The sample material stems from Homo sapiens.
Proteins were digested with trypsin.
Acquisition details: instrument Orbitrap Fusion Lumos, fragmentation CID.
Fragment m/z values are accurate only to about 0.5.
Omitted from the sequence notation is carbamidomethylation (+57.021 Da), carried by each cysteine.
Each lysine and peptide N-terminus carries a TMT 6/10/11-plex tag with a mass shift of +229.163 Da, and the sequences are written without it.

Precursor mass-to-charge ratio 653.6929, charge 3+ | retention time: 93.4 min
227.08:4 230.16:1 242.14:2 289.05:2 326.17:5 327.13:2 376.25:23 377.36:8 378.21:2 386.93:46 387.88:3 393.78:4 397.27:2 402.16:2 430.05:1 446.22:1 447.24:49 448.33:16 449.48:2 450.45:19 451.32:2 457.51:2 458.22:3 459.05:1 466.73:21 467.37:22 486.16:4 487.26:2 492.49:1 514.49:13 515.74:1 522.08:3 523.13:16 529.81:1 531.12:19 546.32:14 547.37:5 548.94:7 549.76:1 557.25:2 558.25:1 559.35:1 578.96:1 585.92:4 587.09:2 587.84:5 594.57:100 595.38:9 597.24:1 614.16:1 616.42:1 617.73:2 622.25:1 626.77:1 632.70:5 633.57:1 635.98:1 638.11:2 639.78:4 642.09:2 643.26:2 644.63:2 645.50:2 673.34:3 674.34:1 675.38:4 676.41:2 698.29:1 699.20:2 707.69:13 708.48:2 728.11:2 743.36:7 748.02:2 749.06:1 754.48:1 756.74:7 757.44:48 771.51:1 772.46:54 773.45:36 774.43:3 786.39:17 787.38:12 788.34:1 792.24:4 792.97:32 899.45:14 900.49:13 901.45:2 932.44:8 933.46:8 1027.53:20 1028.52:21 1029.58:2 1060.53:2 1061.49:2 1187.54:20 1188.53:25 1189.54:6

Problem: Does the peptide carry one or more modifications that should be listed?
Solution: No modification to report.

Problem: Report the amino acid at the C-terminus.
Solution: That is lysine (K).

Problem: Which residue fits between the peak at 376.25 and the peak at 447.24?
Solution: Observed 70.99, residue mass 71.04, matched to alanine (A).

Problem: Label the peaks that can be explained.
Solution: 376.25 [y1+], 447.24 [y2+], 546.32 [y3+], 675.38 [y4+], 772.46 [y5+], 386.93 [y5++], 932.44 [y6+], 466.73 [y6++], 673.34 [b5+], 786.39 [b6+], 899.45 [b7+], 450.45 [b7++], 1027.53 [b8+], 514.49 [b8++], 1187.54 [b9+], 594.57 [b9++], 707.69 [b11++], 748.02 [b12-H2O++], 531.12 [y7++ or a3+], 377.36 [y1+ iso1], 448.33 [y2+ iso1], 547.37 [y3+ iso1], 674.34 [b5+ iso1], 676.41 [y4+ iso1]

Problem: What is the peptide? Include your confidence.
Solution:
#1 EEAGGLLQCPEVAK: 99%

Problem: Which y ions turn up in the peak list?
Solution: y1, y2, y3, y4, y5 and y6.

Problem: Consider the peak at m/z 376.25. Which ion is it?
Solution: Assignment for m/z 376.25: y1+, i.e. the last residue (K), charge 1+.

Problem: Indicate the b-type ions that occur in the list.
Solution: b5, b6, b7, b8, b9 and b11.